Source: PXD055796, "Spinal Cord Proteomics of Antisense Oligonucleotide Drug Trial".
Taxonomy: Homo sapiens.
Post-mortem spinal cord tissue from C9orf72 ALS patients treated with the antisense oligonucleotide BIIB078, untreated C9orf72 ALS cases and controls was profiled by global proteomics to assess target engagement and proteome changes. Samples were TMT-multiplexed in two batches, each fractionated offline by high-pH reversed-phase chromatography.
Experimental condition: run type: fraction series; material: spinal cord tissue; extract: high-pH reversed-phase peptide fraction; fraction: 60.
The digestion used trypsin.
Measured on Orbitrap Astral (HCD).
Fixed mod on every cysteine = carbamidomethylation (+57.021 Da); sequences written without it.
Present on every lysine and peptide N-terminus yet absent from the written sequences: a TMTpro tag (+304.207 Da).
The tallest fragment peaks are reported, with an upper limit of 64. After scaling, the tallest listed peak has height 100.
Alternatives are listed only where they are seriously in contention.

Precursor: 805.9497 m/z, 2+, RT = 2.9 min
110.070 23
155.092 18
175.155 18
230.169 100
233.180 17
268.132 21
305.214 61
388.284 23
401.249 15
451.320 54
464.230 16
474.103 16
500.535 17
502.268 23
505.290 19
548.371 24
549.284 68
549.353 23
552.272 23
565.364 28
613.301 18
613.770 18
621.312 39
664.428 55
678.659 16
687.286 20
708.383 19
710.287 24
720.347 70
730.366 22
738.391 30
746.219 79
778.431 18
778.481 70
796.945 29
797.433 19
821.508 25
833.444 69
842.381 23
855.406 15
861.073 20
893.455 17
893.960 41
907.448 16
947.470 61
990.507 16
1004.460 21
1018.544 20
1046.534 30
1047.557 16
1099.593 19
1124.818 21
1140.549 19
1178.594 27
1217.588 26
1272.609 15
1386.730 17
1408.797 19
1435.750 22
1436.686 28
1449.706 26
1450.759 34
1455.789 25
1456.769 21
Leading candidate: EDGNINVNK
Confidence in the match: 99%
Next best: none in contention
Modifications: only the fixed ones; Elemental formula: C56[13C]14H117N15[15N]4O23; Calculated mass: 1609.8921 Da; Mass error: -4.5 ppm; Share of listed intensity explained: 34%; Bonds covered: 6 of 8; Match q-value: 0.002; From protein: Dihydropyrimidinase-related protein 1 (CRMP1, Q14194); Taxon: Homo sapiens; Observed mass: 1609.885 Da; Specificity: one end was not made by the enzyme
Assignments: 451.320 y1, 565.364 y2, 664.428 y3, 778.481 y4, 549.284 b2, 720.347 b4, 833.444 b5, 947.470 b6, 1046.534 b7, 1018.544 a7, 796.945 precursor-H2O++, 797.433 precursor-NH3++, 305.214 whole tag